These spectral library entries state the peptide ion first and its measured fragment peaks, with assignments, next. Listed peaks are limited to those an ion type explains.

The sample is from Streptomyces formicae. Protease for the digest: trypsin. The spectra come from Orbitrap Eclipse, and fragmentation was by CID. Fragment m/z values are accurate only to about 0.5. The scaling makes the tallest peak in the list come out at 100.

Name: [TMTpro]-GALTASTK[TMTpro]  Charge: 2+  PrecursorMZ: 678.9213
362.16 11 b1
405.28 9 a2
433.26 19 b2
451.35 37 y1
546.42 61 b3
552.41 34 y2
639.44 47 y3
647.40 44 b4
669.92 100 precursor-H2O^2
710.35 28 y4
718.42 27 b5
719.36 11 b5 M+1
805.49 25 b6
811.51 65 y5
888.47 14 b7-H2O
924.57 30 y6
995.64 16 y7
Reliability: 0.99

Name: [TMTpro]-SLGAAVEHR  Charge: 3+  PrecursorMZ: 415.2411
175.06 10 y1
270.59 34 y4^2
306.10 52 y5^2
312.16 32 y2
317.15 20 b4^2
341.56 21 y6^2
352.70 37 b5^2
370.12 22 y7^2
392.20 12 b1
402.19 8 b6^2
409.19 100 precursor-H2O^3
441.18 96 y3
442.17 14 y3 M+1
505.29 30 b2
535.26 18 b8^2
540.25 75 y4
541.27 24 y4 M+1
544.31 18 b3-H2O
562.31 63 b3
563.37 11 b3 M+1
611.33 33 y5
612.35 7 y5 M+1
633.41 74 b4
634.37 16 b4 M+1
704.45 68 b5
705.42 14 b5 M+1
Reliability: 0.99